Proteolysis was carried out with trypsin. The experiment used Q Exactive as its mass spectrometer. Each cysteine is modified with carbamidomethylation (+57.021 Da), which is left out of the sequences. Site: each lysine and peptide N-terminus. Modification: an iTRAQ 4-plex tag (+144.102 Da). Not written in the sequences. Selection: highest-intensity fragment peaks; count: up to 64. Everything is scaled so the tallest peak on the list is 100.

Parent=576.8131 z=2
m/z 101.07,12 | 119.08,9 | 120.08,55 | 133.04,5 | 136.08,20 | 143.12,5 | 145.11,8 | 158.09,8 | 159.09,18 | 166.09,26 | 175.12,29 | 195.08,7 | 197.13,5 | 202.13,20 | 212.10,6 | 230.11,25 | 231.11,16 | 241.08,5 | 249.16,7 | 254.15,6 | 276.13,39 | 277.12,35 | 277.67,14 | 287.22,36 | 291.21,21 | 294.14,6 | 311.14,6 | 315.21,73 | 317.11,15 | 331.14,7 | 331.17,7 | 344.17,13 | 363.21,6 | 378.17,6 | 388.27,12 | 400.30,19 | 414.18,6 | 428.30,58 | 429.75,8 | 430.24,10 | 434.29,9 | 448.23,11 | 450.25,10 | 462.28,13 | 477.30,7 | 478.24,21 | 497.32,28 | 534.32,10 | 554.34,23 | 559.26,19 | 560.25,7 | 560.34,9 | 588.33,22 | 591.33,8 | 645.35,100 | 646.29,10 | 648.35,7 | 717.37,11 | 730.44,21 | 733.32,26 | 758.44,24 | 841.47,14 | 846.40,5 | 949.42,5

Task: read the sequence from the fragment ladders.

The precursor sits at m/z 576.8131 with charge 2+, so the neutral mass is 1151.612 Da.

Here is the b series, read from the N-terminus and starting from a proton (1.007):
b1 202.13: +201.12 = G with the terminal +144.10
b2 315.21: +113.08 = L/I
b3 428.30: +113.09 = L/I
b4 588.33: +160.03 = C(+57.02)
b5 645.35: +57.02 = G
b6 758.44: +113.09 = L/I
From the last b ion to the whole peptide (MH+, less water): 376.17 = an unassigned stretch

Result: GLLCGL[gap 376.17], incomplete where a mass is shown. Mass does not tell L from I, so L stands for either.

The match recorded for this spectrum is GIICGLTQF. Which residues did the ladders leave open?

Gap 376.17 -> TQF (376.175)
Peptide mass: 1151.613 Da (calculated).

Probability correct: 99%
Ion assignments: 166.09 (y1+); 294.14 (y2+); 202.13 (b1+); 315.21 (b2+); 428.30 (b3+); 588.33 (b4+); 645.35 (b5+); 758.44 (b6+); 276.13 (y2-H2O+); 277.12 (y2-NH3+); 378.17 (y3-NH3+); 841.47 (b7-H2O+); 287.22 (a2+); 400.30 (a3+); 560.34 (a4+); 730.44 (a6+); 212.10 (internal-TQ-H2O); 230.11 (internal-TQ); 331.14 (internal-ICG); 101.07 (immonium Q); 120.08 (immonium F); 133.04 (immonium C(cam)); 145.11 (cleaved tag)